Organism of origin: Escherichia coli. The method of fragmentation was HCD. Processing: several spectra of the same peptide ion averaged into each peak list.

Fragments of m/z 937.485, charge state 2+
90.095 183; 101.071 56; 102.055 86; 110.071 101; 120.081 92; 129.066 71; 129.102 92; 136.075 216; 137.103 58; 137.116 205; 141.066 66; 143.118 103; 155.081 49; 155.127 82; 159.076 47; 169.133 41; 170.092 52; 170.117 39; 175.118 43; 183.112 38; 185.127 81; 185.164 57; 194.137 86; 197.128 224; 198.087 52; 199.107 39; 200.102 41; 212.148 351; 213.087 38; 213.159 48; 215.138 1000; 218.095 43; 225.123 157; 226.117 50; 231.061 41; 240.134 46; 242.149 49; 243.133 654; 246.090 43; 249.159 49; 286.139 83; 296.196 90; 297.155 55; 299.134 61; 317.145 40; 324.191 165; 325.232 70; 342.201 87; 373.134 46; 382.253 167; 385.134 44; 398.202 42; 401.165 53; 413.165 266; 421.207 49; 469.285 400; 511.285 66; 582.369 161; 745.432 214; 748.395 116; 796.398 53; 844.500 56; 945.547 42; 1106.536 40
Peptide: ELVADDATNTVYISGIGK(+8)
P(correct): 99%
Modifications: a heavy SILAC label on K18 | Theoretical neutral mass: 1872.9560 Da | Matched intensity: 64% | Backbone bonds with an ion: 11 of 17 | Protein: Uncharacterized protein YncE (yncE, P76116) | Position in protein: 145-162 | Taxon: Escherichia coli
Ion assignments: {"y1 +K(+8)": 155.127, "y2 +G": 212.148, "y3 +I": 325.232, "y4 +G": 382.253, "y5 +S": 469.285, "y6 +I": 582.369, "y7 +Y": 745.432, "y8 +V": 844.500, "y9 +T": 945.547, "b2 +EL": 243.133, "b3 +V": 342.201, "y1-H2O": 137.116, "y2-H2O": 194.137, "b2-H2O": 225.123, "b3-H2O": 324.191, "a1": 102.055, "a2": 215.138, "internal-LV-CO": 185.164, "internal-LV": 213.159, "internal-DD": 231.061, "internal-VAD": 286.139, "internal-TNT-H2O": 299.134, "internal-TNT": 317.145, "internal-ADDA": 373.134, "internal-VADD": 401.165, "internal-YISG": 421.207, "Imm-Y": 136.075}